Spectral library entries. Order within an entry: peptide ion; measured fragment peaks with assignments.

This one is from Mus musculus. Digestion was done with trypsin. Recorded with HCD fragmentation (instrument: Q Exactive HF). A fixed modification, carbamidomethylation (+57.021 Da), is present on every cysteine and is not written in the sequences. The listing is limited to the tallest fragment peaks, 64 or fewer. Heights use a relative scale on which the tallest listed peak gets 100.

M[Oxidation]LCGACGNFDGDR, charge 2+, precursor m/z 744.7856
120.081	6	F immonium
124.113	3	?
129.102	17	?
130.032	3	?
130.087	3	?
133.043	24	C(cam) immonium
136.076	3	?
141.102	5	?
147.112	5	?
148.043	3	?
169.133	28	?
175.119	30	y1
197.128	7	b2-64
213.087	3	?
215.115	11	?
218.059	8	internal-CG
226.118	4	?
227.102	4	?
233.131	100	a2
248.138	3	?
261.126	27	b2
284.104	4	?
289.096	16	internal-CGA
301.655	3	?
312.136	4	?
329.121	3	?
341.126	3	?
347.166	55	y3
357.158	18	b3-64
359.135	3	?
373.208	10	?
412.163	3	?
414.180	5	b4-64
421.157	26	b3
436.127	3	?
449.123	3	internal-CGAC
462.194	11	y4
470.680	3	y8(2+)
478.175	3	b4
485.216	4	b5-64
521.220	4	a5
549.215	4	b5
606.214	4	y11-17(2+)
609.262	9	y5
614.724	9	y11(2+)
676.260	10	?
685.316	3	?
723.304	6	y6
724.318	3	?
727.381	4	?
728.385	4	?
763.294	3	y7-17
780.326	29	y7
923.328	4	y8-17
940.356	37	y8
1011.394	16	y9
1051.364	3	?
1068.415	54	y10
1211.419	6	y11-17
1212.388	3	?
1228.444	47	y11
1341.511	4	?
1351.509	6	?
1352.474	3	?
Certainty: 0.99

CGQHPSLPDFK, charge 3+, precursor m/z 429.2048
120.081	33	F immonium
127.050	5	?
129.102	59	y1-18
130.086	21	y1-17
133.042	17	a1
144.011	5	?
147.112	40	y1
149.044	21	?
157.097	10	internal-PS-28
167.056	4	?
167.081	9	internal-PS-18
170.059	5	?
185.092	13	internal-PS
201.032	5	?
213.086	60	internal-PD
215.572	21	?
218.058	5	b2
219.089	5	?
221.102	7	?
228.094	10	?
249.097	6	?
253.634	9	y4(2+)
276.170	11	y2-18
280.164	6	internal-PSL-18
294.180	97	y2
298.175	6	internal-PSL
301.642	4	?
303.110	5	?
305.133	7	?
311.621	5	?
316.616	6	?
323.146	6	internal-GQH
324.987	4	?
325.129	12	b6-18(2+)
325.627	6	?
329.090	5	b3-17
334.133	8	b6(2+)
341.016	42	?
346.116	13	b3
359.027	100	?
360.154	6	internal-PDF
376.675	4	?
378.164	5	?
402.218	6	y7(2+)
409.203	17	y3
431.191	4	?
438.154	9	?
455.180	11	a4
466.149	13	b4-17
483.177	20	b4
506.259	41	y4
510.255	8	internal-PSLPD
522.273	4	?
619.340	5	y5
632.222	10	?
649.245	5	b6-18
650.236	9	b6-17
667.260	6	b6
706.374	10	y6
752.347	7	a7
762.330	4	b7-18
763.324	5	b7-17
780.341	7	b7
803.427	14	y7
Certainty: 0.99

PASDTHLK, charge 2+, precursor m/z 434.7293
120.081	17	?
129.102	45	y1-18
130.086	28	y1-17
136.075	53	?
141.102	100	a2
147.112	39	y1
155.081	19	?
156.076	26	?
169.097	55	b2
173.092	6	?
175.119	34	?
183.149	10	?
186.123	11	?
201.123	17	?
204.134	11	?
214.860	8	?
214.886	9	?
223.155	6	internal-HL-28
226.156	6	?
234.145	6	?
235.144	13	?
239.113	21	internal-TH
240.135	6	?
241.081	5	?
249.096	5	?
251.150	15	internal-HL
254.149	11	?
256.127	5	b3
258.144	10	?
260.196	20	y2
269.160	8	?
285.134	8	?
291.138	18	?
305.134	22	b6(2+)
352.197	11	internal-THL
371.154	8	b4
380.195	5	?
397.256	16	y3
412.232	8	?
413.176	11	?
423.165	6	?
425.723	7	parent-18(2+)
440.176	8	?
441.172	27	internal-SDTH
454.194	6	b5-18
456.290	5	?
484.214	15	?
487.249	17	?
494.195	6	?
498.303	31	y4
512.210	17	?
526.262	9	?
554.252	16	?
569.258	7	?
571.213	8	?
581.266	10	a6
591.249	9	b6-18
597.299	9	?
609.263	16	b6
613.335	7	y5
625.294	21	?
700.361	63	y6
753.385	8	y7-18
771.399	70	y7
Certainty: 0.99

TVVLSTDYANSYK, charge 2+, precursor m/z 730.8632
120.081	24	?
129.102	16	y1-18
130.086	8	y1-17
133.043	8	?
136.075	10	Y immonium
147.112	13	y1
156.076	5	?
160.078	7	?
173.128	81	a2
175.118	12	?
177.102	50	?
185.164	30	internal-VL-28
201.123	100	b2
204.086	4	?
205.097	44	?
213.159	17	internal-VL
214.938	28	?
215.084	4	?
215.138	5	?
217.081	4	internal-TD
218.059	4	?
233.095	14	?
237.158	4	?
244.092	5	?
255.169	4	?
272.171	13	?
291.115	8	?
300.191	38	b3
301.656	9	?
307.142	25	?
310.174	4	y2
336.137	7	?
359.117	4	?
397.207	5	y3
418.173	8	?
431.259	5	?
436.183	10	internal-YANS
511.247	9	y4
544.344	4	?
551.210	14	?
562.729	6	?
582.283	7	y5
664.289	9	?
691.411	6	?
721.297	4	?
745.344	9	y6
779.319	7	?
819.471	4	?
860.370	9	y7
907.377	9	?
908.385	12	?
945.411	4	?
961.422	10	y8
1022.406	12	?
1023.409	22	?
1048.460	36	y9
1106.435	4	?
1119.567	5	?
1123.445	6	?
1124.457	19	?
1134.434	4	?
1161.535	19	y10
1248.618	4	?
1260.598	16	y11
Certainty: 0.90

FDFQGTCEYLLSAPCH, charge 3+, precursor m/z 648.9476
120.081	54	F immonium
129.055	5	?
129.091	7	?
129.102	7	?
131.070	43	?
133.042	11	C(cam) immonium
135.101	20	?
136.075	92	Y immonium
145.086	4	?
147.101	83	?
147.112	5	?
149.080	54	?
156.076	50	y1
159.091	9	?
169.133	6	?
173.128	9	internal-LS-28
175.119	7	?
185.116	9	?
187.143	15	?
191.127	17	?
197.128	5	?
199.071	6	?
199.180	11	internal-LL-28
201.123	9	internal-LS
203.128	27	?
205.107	7	?
215.138	8	?
216.070	13	?
216.094	10	?
221.138	21	?
227.175	5	internal-LL
230.095	7	internal-PC-28
235.107	8	a2
249.159	5	?
251.120	7	?
258.089	26	internal-PC
263.105	37	b2
263.137	6	?
276.134	11	internal-FQ
279.114	12	?
290.080	10	internal-CE
298.095	7	y2-18
301.672	7	?
316.106	20	y2
322.186	5	?
392.200	5	?
395.150	7	y3-18
413.159	100	y3
429.124	7	?
453.144	6	internal-CEY
484.195	17	y4
538.229	5	b4
571.228	43	y5
591.786	5	?
599.258	5	?
639.790	6	?
640.282	6	?
666.305	5	y6-18
684.313	24	y6
792.424	9	?
797.392	9	y7
967.360	5	b8-18
985.365	13	b8
1148.433	6	b9
Certainty: 0.99